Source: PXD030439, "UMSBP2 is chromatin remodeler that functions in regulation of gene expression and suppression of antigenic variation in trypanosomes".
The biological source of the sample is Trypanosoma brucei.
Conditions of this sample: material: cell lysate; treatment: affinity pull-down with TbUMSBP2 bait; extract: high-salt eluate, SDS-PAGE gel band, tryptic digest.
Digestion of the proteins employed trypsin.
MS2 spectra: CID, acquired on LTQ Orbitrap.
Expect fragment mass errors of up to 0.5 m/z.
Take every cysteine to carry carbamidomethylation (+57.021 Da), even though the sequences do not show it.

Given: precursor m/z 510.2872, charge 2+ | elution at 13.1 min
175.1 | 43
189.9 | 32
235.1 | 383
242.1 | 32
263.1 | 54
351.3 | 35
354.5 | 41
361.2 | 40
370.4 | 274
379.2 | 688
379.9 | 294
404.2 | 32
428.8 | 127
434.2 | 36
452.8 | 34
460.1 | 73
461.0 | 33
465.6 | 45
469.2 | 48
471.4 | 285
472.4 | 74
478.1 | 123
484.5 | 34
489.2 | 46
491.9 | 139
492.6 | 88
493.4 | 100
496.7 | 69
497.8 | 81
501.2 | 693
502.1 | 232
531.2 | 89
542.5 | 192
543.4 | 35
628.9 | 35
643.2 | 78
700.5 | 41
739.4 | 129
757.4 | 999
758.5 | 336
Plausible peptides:
  YVGGTAPAKR [almost certain]
Molecular formula: C45H74N14O13 | Calculated monoisotopic mass: 1018.5560 Da | Precursor error: +3.8 ppm | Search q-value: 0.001 | Source protein: Transketolase (Tb08.11J15.550, Q57YL8) | Observed mass: 1018.560 Da | Residues the ladder does not order: P7-K9
Peak identities: 757.4 -> y(8) | 501.2 -> precursor-H2O 2+ | 379.2 -> y(8) 2+ | 235.1 -> a(2) | 758.5 -> y(8) isotope | 471.4 -> y(4) | 370.4 -> y(8)-H2O 2+ | 542.5 -> y(5) | 739.4 -> y(8)-H2O | 428.8 -> y(9) 2+ | 478.1 -> b(5) | 531.2 -> b(6)-H2O | 643.2 -> y(6) | 472.4 -> y(4) isotope | 460.1 -> b(5)-H2O | 263.1 -> b(2) | 175.1 -> y(1) | 700.5 -> y(7) | 543.4 -> y(5) isotope